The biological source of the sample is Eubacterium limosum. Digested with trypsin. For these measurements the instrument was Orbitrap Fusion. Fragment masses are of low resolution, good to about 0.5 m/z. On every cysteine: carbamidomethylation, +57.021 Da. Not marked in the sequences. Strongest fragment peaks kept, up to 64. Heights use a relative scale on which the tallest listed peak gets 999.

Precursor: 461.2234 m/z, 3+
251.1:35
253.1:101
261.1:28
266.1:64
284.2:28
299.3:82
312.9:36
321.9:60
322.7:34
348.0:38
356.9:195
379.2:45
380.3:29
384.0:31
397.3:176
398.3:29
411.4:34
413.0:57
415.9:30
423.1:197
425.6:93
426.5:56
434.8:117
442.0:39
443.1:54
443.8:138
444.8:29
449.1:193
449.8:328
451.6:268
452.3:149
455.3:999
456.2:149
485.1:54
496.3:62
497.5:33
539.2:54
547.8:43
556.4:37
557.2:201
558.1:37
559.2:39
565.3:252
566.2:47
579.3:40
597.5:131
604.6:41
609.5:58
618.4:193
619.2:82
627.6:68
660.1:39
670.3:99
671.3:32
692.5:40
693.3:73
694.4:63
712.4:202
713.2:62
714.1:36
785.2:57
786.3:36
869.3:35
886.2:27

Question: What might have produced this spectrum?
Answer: DHCSGIDTVLHK, probability 99%

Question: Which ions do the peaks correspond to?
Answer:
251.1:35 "unknown"
253.1:101 "b2"
261.1:28 "unknown"
266.1:64 "unknown"
284.2:28 "y2"
299.3:82 "y5^2+"
312.9:36 "unknown"
321.9:60 "unknown"
322.7:34 "unknown"
348.0:38 "unknown"
356.9:195 "y6^2+"
379.2:45 "y3-18"
380.3:29 "unknown"
384.0:31 "unknown"
397.3:176 "y3"
398.3:29 "y3 iso1"
411.4:34 "unknown"
413.0:57 "unknown"
415.9:30 "unknown"
423.1:197 "y11^3+"
425.6:93 "unknown"
426.5:56 "unknown"
434.8:117 "b8-18^2+"
442.0:39 "unknown"
443.1:54 "unknown"
443.8:138 "b8^2+"
444.8:29 "unknown"
449.1:193 "unknown"
449.8:328 "unknown"
451.6:268 "unknown"
452.3:149 "unknown"
455.3:999 "parent-18^3+"
456.2:149 "unknown"
485.1:54 "unknown"
496.3:62 "y4"
497.5:33 "unknown"
539.2:54 "unknown"
547.8:43 "unknown"
556.4:37 "unknown"
557.2:201 "b5"
558.1:37 "b5 iso1"
559.2:39 "unknown"
565.3:252 "y10^2+"
566.2:47 "unknown"
579.3:40 "unknown"
597.5:131 "y5"
604.6:41 "unknown"
609.5:58 "unknown"
618.4:193 "b11^2+"
619.2:82 "unknown"
627.6:68 "unknown"
660.1:39 "unknown"
670.3:99 "b6"
671.3:32 "b6 iso1"
692.5:40 "unknown"
693.3:73 "unknown"
694.4:63 "unknown"
712.4:202 "y6"
713.2:62 "unknown"
714.1:36 "unknown"
785.2:57 "b7"
786.3:36 "b7 iso1"
869.3:35 "unknown"
886.2:27 "unknown"

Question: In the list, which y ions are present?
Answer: y2, y3, y4, y5, y6, y10 and y11.